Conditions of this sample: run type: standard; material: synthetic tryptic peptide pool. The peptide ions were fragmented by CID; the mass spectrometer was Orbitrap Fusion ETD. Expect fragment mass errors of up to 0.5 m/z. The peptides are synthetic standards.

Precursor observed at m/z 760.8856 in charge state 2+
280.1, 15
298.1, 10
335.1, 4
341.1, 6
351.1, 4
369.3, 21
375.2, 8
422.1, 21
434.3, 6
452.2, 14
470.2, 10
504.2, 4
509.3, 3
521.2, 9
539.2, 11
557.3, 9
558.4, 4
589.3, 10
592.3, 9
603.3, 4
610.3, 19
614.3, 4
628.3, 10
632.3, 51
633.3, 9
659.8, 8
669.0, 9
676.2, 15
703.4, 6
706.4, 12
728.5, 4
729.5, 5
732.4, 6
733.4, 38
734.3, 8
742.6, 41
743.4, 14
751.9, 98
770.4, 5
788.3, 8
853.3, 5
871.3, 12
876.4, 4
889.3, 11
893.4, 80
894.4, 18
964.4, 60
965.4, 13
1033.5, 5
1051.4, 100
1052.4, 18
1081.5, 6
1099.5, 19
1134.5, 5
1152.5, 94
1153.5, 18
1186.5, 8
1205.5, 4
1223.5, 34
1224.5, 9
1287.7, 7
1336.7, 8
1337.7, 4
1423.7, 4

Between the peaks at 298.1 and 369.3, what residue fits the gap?
The gap equals 71.2 and corresponds to alanine (A), which has a residue mass of 71.0.

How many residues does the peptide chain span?
Peptide length = 15 residues.

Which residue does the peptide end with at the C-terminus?
Lysine, K.

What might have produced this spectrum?
1. PSLATSAC(+57.02)TPISTSK	99%

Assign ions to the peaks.
y3 (335.1) | y4 (422.1) | y6 (632.3) | y7 (733.4) | y8 (893.4) | y9 (964.4) | y10 (1051.4) | y11 (1152.5) | y12 (1223.5) | y13 (1336.7) | y13++ (669.0) | y14 (1423.7) | b3 (298.1) | b4 (369.3) | b5 (470.2) | b6 (557.3) | b7 (628.3) | b8 (788.3) | b9 (889.3) | b11 (1099.5) | b12 (1186.5) | b13 (1287.7) | y6-H2O (614.3) | y8-NH3 (876.4) | y10-H2O (1033.5) | y11-H2O (1134.5) | y12-H2O (1205.5) | y12-H2O++ (603.3) | y13-H2O++ (659.8) | y14-H2O++ (703.4) | b3-H2O (280.1) | b4-H2O (351.1) | b5-H2O (452.2) | b6-H2O (539.2) | b7-H2O (610.3) | b8-H2O (770.4) | b9-H2O (871.3) | b11-H2O (1081.5) | a4 (341.1) | p-H2O++ (751.9) | b6 isotope (558.4) | y6 isotope (633.3) | y7 isotope (734.3) | y8 isotope (894.4) | y9 isotope (965.4) | y10 isotope (1052.4) | y11 isotope (1153.5) | y12 isotope (1224.5) | y13 isotope (1337.7)

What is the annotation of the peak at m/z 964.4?
The annotation at m/z 964.4 is y9, which stands for the last 9 residues (ACTPISTSK), charge 1+.

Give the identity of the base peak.
Peak m/z 1051.4 -> y10: the last 10 residues (SACTPISTSK), charge 1+.

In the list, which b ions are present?
b3, b4, b5, b6, b7, b8, b9, b11, b12 and b13.

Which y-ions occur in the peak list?
y3, y4, y6, y7, y8, y9, y10, y11, y12, y13 and y14.